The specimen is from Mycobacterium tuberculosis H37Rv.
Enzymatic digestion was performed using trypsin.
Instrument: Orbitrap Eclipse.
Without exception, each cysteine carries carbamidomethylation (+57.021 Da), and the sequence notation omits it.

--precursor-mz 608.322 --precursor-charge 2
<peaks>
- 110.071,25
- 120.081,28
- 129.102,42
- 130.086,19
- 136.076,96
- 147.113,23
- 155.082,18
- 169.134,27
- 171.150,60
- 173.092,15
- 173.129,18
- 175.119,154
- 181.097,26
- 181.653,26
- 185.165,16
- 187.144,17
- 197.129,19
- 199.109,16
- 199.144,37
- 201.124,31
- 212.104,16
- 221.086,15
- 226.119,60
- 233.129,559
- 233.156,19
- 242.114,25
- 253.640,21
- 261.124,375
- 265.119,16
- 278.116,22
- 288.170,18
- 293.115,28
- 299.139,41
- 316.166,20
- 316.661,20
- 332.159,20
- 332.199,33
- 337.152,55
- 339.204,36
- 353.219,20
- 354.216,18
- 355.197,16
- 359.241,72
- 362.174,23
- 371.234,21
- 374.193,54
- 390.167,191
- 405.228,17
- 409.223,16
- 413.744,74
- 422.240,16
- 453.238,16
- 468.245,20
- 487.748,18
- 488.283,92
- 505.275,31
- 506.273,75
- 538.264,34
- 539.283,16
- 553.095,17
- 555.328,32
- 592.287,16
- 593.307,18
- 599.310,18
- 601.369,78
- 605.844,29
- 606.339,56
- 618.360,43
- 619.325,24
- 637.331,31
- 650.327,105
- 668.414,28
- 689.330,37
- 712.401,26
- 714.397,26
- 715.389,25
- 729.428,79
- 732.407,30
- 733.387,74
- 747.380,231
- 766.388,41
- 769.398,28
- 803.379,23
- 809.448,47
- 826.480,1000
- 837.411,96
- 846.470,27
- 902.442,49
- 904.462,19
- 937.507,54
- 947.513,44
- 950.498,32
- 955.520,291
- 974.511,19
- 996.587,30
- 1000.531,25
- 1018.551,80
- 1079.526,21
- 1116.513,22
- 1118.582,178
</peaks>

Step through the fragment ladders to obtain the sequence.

The precursor ion (m/z 608.322, charge 2+) has a neutral mass of 1214.629 Da.

y ladder (C-terminus first), start = water + proton (19.018):
y1 175.119: +156.101 = R
y3 359.241: +184.122 = possibly A + L/I (order not shown)
y4 488.283: +129.042 = E
y5 601.369: +113.086 = L/I
y6 729.428: +128.059 = Q
y7 826.480: +97.052 = P
y8 955.520: +129.040 = E
y9 1118.582: +163.062 = Y
Final y -> MH+: 97.05 = P

From a start of one proton (1.007), the b ions read from the N-terminal end:
b2 261.124: +260.117 = possibly L/I + M(+15.99), or P + Y (order not shown)
b3 390.167: +129.043 = E

So far the sequence reads PYEPQLE{184.122}R, with masses in place of the unread parts. Read L as L or I.

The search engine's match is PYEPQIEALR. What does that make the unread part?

184.122 = AL (calculated 184.121)
The whole peptide comes to 1214.630 Da, against 1214.629 measured.

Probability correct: 0.99
Fragment matches: 826.480 [y7], 233.129 [a2], 261.124 [b2], 955.520 [y8], 390.167 [b3], 1118.582 [y9], 175.119 [y1], 136.076 [imm Y], 488.283 [y4], 729.428 [y6], 601.369 [y5], 413.744 [y7++], 359.241 [y3], 226.119 [int(PQ)], 937.507 [y8-H2O], 809.448 [y7-NH3], 339.204 [int(PQI)], 293.115 [int(YE)], 712.401 [y6-NH3], 362.174 [a3], 468.245 [int(EPQI)], 405.228 [y7-NH3++], 265.119 [int(YE-CO)], 539.283 [int(PQIEA)]